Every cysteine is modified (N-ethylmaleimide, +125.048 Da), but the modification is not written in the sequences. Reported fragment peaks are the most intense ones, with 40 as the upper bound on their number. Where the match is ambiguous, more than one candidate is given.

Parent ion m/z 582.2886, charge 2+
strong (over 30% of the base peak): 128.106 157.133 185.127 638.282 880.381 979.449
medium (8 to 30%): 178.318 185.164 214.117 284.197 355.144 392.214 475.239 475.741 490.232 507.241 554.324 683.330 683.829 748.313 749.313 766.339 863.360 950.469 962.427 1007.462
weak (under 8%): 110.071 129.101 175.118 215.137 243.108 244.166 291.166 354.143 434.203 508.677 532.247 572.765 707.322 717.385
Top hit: AIVNQMDTSGK
Probability correct: 99%
Modifications: none
Elemental formula: C47H82N14O18S
Calculated mass: 1162.5652 Da
Share of listed intensity explained: 66%
Bond coverage: 7 of 10
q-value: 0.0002
Precursor neutral mass: 1162.563 Da
Cleavage: one end was not made by the enzyme
Assignments:
157.133: a2
979.449: y9
880.381: y8
185.127: b2
638.282: y6
766.339: y7
507.241: y5
392.214: y4
863.360: y8-17
962.427: y9-17
214.117: VN internal
284.197: b3
490.232: y9(2+)
749.313: y7-17
291.166: y3
243.108: NQ internal
129.101: y1-18

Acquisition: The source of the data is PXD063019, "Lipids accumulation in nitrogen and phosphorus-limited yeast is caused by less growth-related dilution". Species in the dataset: Yarrowia lipolytica and Rhodotorula toruloides. Experimental condition: strain: IFO0880; material: cells; method: label-free data-dependent acquisition, Orbitrap Fusion Lumos. The sample was digested using trypsin. Fragmentation type: HCD.